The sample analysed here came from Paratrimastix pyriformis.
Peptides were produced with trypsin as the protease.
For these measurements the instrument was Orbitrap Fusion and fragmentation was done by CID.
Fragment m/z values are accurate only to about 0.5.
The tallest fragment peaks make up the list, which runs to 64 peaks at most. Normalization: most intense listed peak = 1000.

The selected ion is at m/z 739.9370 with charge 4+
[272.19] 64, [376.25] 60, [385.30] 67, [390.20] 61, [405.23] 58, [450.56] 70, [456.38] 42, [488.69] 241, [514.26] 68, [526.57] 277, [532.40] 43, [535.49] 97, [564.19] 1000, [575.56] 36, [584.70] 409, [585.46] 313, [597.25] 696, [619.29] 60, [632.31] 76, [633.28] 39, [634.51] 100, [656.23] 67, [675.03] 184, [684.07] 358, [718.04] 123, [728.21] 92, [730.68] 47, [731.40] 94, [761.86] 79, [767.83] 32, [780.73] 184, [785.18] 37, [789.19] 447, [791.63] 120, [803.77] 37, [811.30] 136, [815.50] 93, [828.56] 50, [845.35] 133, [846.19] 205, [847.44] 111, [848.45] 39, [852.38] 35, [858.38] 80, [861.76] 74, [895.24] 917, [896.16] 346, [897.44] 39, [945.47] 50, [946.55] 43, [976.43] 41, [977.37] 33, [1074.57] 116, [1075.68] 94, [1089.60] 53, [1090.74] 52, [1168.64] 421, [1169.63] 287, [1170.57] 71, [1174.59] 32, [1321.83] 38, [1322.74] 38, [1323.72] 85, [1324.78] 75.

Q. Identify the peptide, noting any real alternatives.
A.
1) [TMT6plex]-K[TMT6plex]PATAAAPSLPLLVPDQTAAAELPR | 99%

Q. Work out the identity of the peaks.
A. 272.19: y2 | 385.30: y3 | 514.26: y4 | 535.49: b7++ | 634.51: y12++ | 684.07: b10++ | 789.19: b12++ | 828.56: y8 | 845.35: b13++ | 895.24: b14++ | 1168.64: y11 | 1169.63: y11 M+1

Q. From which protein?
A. Uncharacterized protein (PAPYR_5486, A0ABQ8UMM6), residues 46 to 70.

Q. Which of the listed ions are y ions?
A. y2, y3, y4, y8, y11 and y12.

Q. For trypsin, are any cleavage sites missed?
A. Zero missed sites.